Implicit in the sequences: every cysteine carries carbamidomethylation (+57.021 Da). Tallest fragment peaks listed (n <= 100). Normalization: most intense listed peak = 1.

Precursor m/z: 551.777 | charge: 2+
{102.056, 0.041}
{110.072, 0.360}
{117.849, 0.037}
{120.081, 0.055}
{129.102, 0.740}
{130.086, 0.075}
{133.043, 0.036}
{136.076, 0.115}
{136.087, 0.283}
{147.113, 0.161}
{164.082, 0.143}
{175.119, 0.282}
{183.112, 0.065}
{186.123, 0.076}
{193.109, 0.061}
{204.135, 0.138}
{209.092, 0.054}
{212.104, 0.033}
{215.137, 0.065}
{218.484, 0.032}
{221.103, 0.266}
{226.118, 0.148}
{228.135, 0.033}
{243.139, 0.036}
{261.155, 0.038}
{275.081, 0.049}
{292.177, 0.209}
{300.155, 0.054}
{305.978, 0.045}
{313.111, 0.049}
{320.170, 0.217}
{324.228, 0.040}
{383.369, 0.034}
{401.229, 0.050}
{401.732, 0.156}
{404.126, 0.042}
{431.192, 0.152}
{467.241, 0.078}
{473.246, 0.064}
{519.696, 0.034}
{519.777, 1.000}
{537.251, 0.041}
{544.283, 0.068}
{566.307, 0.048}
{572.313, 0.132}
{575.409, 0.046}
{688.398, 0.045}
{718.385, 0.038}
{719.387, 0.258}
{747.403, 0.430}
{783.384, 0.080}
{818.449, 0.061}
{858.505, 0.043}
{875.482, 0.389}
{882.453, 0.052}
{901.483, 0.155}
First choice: (+26)-HGVFVGSAM(ox)R
Conf.: moderate, 80%
Precursor neutral mass: 1101.539 Da
Peak annotations: imm H at 110.072, imm F at 120.081, a1 at 136.087, b1 at 164.082, y1 at 175.119, a2 at 193.109, b2 at 221.103, a3 at 292.177, b3 at 320.170, b4 at 467.241, y5-CH4SO at 473.246, parent-CH4SO++ at 519.777, y5 at 537.251, b5 at 566.307, y6-CH4SO at 572.313, y7-CH4SO at 719.387, y7 at 783.384, y8-CH4SO at 818.449, y8 at 882.453

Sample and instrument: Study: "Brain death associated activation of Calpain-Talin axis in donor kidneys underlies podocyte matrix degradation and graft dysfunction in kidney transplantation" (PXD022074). The biological material was derived from Homo sapiens. Sample conditions: run type: fraction series; material: kidney cortex biopsy, pooled; fraction: gel slice 11. Digested with trypsin. Which instrument? Q Exactive HF.